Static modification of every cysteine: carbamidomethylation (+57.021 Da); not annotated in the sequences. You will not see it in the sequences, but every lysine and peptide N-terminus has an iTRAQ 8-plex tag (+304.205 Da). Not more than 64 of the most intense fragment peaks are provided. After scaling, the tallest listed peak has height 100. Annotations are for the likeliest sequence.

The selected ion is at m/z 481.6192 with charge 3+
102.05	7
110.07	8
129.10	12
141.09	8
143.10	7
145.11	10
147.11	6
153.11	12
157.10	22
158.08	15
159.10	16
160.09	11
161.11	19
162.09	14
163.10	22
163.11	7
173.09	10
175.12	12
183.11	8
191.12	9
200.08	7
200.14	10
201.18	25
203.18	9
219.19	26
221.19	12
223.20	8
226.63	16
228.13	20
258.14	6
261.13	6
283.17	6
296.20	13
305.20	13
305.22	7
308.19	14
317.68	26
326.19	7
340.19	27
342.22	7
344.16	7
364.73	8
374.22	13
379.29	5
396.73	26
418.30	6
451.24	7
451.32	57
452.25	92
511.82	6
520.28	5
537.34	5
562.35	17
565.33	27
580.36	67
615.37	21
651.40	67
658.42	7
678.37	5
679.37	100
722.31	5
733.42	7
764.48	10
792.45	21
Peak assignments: 451.32 = y1 +K, 580.36 = y2 +E, 651.40 = y3 +A, 764.48 = y4 +I, 452.25 = b1 +M[Oxidation], 565.33 = b2 +L, 679.37 = b3 +N, 792.45 = b4 +I, 562.35 = y2-H2O, 615.37 = b3-CH4SO, 537.34 = a2, 200.14 = internal-LN-CO, 228.13 = internal-LN, 102.05 = immonium E, 305.22 = tag ion
Hits:
1. M[Oxidation]LNIAEK [99%]
Modifications: oxidation on M1 | Theoretical neutral mass: 1441.8424 Da | Precursor mass error: -4.6 ppm | Precursor neutral mass: 1441.836 Da | Stretches of unproven order: none

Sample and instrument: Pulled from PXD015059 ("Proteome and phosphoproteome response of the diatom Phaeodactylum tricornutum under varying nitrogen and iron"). The sample originates from Phaeodactylum tricornutum. The sample: material: cells; fraction: fraction 4. The mass spectrometer was LTQ Orbitrap Velos.